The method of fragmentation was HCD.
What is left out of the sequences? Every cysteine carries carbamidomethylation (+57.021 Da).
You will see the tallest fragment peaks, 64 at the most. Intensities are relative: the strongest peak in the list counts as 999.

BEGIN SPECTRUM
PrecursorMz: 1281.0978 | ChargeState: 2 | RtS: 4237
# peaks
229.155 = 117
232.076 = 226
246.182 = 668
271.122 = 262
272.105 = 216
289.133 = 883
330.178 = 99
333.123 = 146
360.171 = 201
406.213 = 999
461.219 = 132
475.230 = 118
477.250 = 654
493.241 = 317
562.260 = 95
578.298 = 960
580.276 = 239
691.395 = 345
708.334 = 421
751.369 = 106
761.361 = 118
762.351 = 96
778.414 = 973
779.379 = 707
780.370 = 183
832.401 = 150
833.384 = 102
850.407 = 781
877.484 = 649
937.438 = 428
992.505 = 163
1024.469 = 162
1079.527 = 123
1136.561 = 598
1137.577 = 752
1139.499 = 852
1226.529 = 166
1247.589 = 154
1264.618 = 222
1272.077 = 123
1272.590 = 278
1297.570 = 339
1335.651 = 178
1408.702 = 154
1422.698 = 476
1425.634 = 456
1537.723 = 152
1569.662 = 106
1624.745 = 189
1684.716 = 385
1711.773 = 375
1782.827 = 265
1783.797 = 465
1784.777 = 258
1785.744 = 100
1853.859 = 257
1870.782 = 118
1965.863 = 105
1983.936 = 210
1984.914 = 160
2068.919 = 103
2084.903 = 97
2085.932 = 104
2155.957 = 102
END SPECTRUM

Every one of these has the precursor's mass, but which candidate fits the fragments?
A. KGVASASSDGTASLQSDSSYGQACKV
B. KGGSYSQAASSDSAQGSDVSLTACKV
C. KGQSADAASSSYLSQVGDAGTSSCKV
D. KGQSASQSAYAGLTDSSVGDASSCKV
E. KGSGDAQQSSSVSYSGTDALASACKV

Candidate B, KGGSYSQAASSDSAQGSDVSLTACKV. Per candidate, the matched b and y ions number 5 for A, 37 for B, 7 for C, 8 for D and 6 for E.

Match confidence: almost certain
Fragment assignments: 229.155 [y2-NH3]; 232.076 [internal AC]; 246.182 [y2]; 289.133 [internal CK]; 330.178 [b4]; 333.123 [internal TAC]; 360.171 [internal ACK]; 406.213 [y3]; 461.219 [internal TACK]; 475.230 [b5-H2O]; 477.250 [y4]; 493.241 [b5]; 562.260 [b6-H2O]; 578.298 [y5]; 580.276 [b6]; 691.395 [y6]; 708.334 [b7]; 761.361 [b8-H2O]; 762.351 [b8-NH3]; 778.414 [y7]; 779.379 [b8]; 832.401 [b9-H2O]; 833.384 [b9-NH3]; 850.407 [b9]; 877.484 [y8]; 937.438 [b10]; 992.505 [y9]; 1024.469 [b11]; 1079.527 [y10]; 1136.561 [y11]; 1139.499 [b12]; 1226.529 [b13]; 1247.589 [y12-NH3]; 1264.618 [y12]; 1272.077 [p-H2O²⁺]; 1272.590 [p-NH3²⁺]; 1297.570 [b14]; 1335.651 [y13]; 1422.698 [y14]; 1425.634 [b15]; 1537.723 [y15]; 1569.662 [b17]; 1624.745 [y16]; 1684.716 [b18]; 1711.773 [y17]; 1782.827 [y18]; 1783.797 [b19]; 1853.859 [y19]; 1870.782 [b20]; 1965.863 [b21-H2O]; 2068.919 [y21]; 2084.903 [b22]; 2155.957 [b23]